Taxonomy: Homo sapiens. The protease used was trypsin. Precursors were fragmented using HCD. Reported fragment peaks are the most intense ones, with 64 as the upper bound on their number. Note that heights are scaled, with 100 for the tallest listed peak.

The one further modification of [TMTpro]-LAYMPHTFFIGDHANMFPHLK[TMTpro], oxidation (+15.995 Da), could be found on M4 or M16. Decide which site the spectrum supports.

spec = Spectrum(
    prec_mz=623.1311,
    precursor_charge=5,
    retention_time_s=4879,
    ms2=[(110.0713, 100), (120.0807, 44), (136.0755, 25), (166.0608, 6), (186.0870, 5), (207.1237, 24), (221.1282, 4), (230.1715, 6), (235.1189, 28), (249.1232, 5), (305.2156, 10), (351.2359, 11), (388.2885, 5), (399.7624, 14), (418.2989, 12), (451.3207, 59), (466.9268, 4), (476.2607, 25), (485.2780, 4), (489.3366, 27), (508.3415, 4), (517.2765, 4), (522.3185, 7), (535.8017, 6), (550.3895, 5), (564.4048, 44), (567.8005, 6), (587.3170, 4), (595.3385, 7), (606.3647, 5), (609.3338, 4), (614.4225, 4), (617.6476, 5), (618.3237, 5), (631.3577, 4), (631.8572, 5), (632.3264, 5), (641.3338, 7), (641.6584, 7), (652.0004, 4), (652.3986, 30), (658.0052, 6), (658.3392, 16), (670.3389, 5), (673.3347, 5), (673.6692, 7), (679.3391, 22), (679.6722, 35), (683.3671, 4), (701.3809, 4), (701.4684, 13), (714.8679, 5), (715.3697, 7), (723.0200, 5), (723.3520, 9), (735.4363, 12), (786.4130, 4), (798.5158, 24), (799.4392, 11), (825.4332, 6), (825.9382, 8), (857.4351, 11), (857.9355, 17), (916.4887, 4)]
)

Ion evidence (b15 3+ at 679.3391, b4 at 799.4392 and b12 2+ at 857.4351) fits M4, not M16. The residue carrying it is M4: [TMTpro]-LAYM[Oxidation]PHTFFIGDHANMFPHLK[TMTpro].

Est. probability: 0.99
Marked peaks:
110.0713  H immonium
120.0807  F immonium
136.0755  Y immonium
186.0870  internal AN
207.1237  internal PH-CO
221.1282  internal TF-CO
235.1189  internal PH
249.1232  internal TF
305.2156  intact tag
351.2359  y3 2+
399.7624  y4 2+
418.2989  b1
451.3207  y1
466.9268  y9 3+
489.3366  b2
517.2765  b6 2+
564.4048  y2
567.8005  b7 2+
617.6476  b13 3+
631.3577  y8 2+
631.8572  y8 2+ M+1
632.3264  b8-H2O 2+
641.3338  b8 2+
652.3986  b3
679.3391  b15 3+
679.6722  b15 3+ M+1
701.4684  y3
714.8679  b9 2+
715.3697  b9 2+ M+1
723.0200  b16 3+
723.3520  b16 3+ M+1
735.4363  b4-CH4SO
798.5158  y4
799.4392  b4
857.4351  b12 2+
857.9355  b12 2+ M+1